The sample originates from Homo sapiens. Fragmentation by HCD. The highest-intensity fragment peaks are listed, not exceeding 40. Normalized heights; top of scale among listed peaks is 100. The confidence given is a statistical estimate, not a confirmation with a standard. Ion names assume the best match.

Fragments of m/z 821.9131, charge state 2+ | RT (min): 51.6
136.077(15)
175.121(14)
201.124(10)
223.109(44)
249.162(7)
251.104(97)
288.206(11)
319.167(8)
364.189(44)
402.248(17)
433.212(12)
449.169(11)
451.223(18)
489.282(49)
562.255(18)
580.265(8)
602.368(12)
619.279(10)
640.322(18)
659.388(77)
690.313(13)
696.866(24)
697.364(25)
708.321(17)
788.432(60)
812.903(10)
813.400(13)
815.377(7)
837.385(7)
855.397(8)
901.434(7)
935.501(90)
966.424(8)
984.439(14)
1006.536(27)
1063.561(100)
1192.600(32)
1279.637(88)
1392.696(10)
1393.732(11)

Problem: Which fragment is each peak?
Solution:
Y immonium 136.077
y1 175.121
int IS 201.124
a2 223.109
b2 251.104
y2 288.206
b3 364.189
y3 402.248
b4-H2O 433.212
b4 451.223
y4 489.282
b5-H2O 562.255
b5 580.265
y5 602.368
b6-H2O 619.279
y12++ 640.322
y6 659.388
b7-H2O 690.313
y13++ 696.866
y13++ isotope 697.364
b7 708.321
y7 788.432
parent-H2O++ 812.903
parent-NH3++ 813.400
b8-H2O 837.385
b8 855.397
y8 935.501
b9-H2O 966.424
b9 984.439
y9 1006.536
y10 1063.561
y11 1192.600
y12 1279.637

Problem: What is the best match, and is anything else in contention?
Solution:
  SYISEGAFEGLSNLR (0.99)

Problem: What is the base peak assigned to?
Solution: The ion y10 gives the peak at m/z 1063.561; it corresponds to the last 10 residues (GAFEGLSNLR), charge 1+.